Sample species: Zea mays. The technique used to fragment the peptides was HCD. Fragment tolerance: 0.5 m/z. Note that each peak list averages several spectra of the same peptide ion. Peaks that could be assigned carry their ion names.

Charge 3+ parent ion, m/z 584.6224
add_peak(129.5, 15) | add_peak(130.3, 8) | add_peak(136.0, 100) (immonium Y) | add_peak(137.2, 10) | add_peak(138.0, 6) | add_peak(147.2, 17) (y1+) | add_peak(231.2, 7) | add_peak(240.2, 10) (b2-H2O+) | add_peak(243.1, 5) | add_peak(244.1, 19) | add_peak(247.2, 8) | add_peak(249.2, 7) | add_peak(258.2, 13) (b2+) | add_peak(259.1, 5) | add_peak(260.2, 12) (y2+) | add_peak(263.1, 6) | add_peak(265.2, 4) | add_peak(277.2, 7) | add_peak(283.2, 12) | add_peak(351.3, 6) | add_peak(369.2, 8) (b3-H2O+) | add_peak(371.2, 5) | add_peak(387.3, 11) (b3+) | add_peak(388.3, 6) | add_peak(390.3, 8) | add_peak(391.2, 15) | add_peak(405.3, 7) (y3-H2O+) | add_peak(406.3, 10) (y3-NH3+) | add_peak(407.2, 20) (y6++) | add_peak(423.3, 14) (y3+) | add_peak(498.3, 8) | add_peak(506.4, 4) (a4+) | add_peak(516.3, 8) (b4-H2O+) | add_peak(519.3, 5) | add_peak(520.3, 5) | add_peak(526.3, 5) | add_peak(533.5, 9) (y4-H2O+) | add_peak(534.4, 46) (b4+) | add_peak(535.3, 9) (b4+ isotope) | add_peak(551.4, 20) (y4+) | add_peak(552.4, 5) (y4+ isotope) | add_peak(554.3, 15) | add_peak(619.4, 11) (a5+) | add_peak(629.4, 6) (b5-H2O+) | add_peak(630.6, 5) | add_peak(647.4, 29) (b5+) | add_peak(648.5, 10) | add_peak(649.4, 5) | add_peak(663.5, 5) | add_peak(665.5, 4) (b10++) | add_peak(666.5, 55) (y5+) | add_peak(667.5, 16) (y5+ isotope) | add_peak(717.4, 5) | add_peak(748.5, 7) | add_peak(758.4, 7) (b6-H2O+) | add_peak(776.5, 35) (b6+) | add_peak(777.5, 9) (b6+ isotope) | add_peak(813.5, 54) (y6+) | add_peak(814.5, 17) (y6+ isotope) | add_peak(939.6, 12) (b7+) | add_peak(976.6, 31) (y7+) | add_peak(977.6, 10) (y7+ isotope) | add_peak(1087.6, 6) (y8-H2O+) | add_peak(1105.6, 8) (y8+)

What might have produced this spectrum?
KEEFIEYFDQYIK (near certain)

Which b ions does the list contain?
b2, b3, b4, b5, b6, b7 and b10.

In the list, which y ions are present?
y1, y2, y3, y4, y5, y6, y7 and y8.